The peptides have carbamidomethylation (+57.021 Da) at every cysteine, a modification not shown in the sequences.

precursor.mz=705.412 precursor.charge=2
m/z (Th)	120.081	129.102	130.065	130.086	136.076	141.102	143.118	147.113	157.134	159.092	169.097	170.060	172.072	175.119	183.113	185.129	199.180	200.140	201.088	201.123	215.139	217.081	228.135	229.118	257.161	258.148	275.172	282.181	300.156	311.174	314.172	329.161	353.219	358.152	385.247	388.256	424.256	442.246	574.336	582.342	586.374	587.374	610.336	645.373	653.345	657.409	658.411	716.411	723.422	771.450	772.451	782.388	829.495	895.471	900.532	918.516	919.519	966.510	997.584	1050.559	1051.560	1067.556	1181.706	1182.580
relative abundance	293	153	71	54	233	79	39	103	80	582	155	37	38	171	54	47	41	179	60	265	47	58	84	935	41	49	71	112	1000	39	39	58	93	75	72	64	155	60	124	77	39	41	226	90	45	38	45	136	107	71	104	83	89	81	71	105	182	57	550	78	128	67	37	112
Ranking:
1. VEALPAIAAWIQK (99%)
PTMs: none
Molecular formula: C67H108N16O17
Cleavages seen: 11 of 12
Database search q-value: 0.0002
Observed mass: 1408.809 Da
Annotated peaks: y(1)-H2O 129.102; y(1)-NH3 130.086; internal-PA-CO 141.102; y(1) 147.113; internal-AL-CO 157.134; W immonium 159.092; internal-PA 169.097; internal-AL 185.129; internal-EA 201.088; a(2) 201.123; b(2) 229.118; y(2)-H2O 257.161; y(2)-NH3 258.148; y(2) 275.172; internal-ALP 282.181; b(3) 300.156; internal-EAL 314.172; internal-AAW 329.161; internal-ALPA 353.219; y(3) 388.256; internal-PAIAA 424.256; internal-IAAW 442.246; y(4) 574.336; internal-PAIAAW 610.336; y(5) 645.373; y(6) 716.411; y(7) 829.495; y(8) 900.532; y(9) 997.584; y(11) 1181.706

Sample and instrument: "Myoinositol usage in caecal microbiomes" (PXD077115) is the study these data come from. Organism of origin: Gallus gallus. Conditions of this sample: material: enrichment culture cell pellet from caecal digesta; treatment: 13C-labelled myo-inositol, 1 mM; dose: 1 mM; time: 8 hour incubation; medium: anaerobic minimal medium, 39 °C. Proteolysis: trypsin. The peptide ions were fragmented by HCD; the mass spectrometer was Q Exactive HF.